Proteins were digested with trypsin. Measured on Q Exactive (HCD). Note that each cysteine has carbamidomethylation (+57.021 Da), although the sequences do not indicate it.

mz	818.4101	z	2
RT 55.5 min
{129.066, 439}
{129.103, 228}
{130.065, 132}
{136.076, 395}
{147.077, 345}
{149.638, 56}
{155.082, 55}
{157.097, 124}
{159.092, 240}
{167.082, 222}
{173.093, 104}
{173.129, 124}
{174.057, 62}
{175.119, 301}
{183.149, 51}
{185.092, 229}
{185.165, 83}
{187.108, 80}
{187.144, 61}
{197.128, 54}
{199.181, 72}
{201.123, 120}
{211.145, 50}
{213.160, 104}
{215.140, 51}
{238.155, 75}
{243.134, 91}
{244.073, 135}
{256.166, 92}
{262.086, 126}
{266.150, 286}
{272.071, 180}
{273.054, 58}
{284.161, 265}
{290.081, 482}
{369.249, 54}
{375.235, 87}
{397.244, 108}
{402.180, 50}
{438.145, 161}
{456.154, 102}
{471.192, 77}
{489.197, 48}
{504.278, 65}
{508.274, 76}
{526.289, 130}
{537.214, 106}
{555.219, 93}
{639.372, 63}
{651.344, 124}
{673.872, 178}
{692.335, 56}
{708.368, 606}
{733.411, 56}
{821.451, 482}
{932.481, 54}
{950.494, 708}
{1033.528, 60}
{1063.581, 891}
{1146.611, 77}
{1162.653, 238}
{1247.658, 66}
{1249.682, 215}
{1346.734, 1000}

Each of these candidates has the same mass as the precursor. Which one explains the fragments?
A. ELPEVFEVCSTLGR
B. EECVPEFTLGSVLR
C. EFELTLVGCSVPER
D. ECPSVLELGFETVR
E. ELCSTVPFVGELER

ECPSVLELGFETVR, candidate D. Matched b and y ions: 2 for A, 1 for B, 1 for C, 13 for D and 3 for E.

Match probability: 0.99
Peaks accounted for:
| m/z | ion |
|---|---|
| 175.119 | y1 |
| 375.235 | y3 |
| 504.278 | y4 |
| 651.344 | y5 |
| 708.368 | y6 |
| 821.451 | y7 |
| 950.494 | y8 |
| 1063.581 | y9 |
| 1162.653 | y10 |
| 1249.682 | y11 |
| 1346.734 | y12 |
| 673.872 | y12++ |
| 290.081 | b2 |
| 932.481 | y8-H2O |
| 272.071 | b2-H2O |
| 456.154 | b4-H2O |
| 555.219 | b5-H2O |
| 262.086 | a2 |
| 157.097 | int PS-CO |
| 167.082 | int PS-H2O |
| 173.129 | int TV-CO |
| 185.092 | int PS |
| 185.165 | int VL-CO |
| 187.108 | int SV |
| 201.123 | int TV |
| 213.160 | int VL |
| 215.140 | int LE-CO |
| 243.134 | int LE |
| 266.150 | int PSV-H2O |
| 284.161 | int PSV |
| 397.244 | int PSVL |
| 526.289 | int PSVLE |
| 639.372 | int PSVLEL |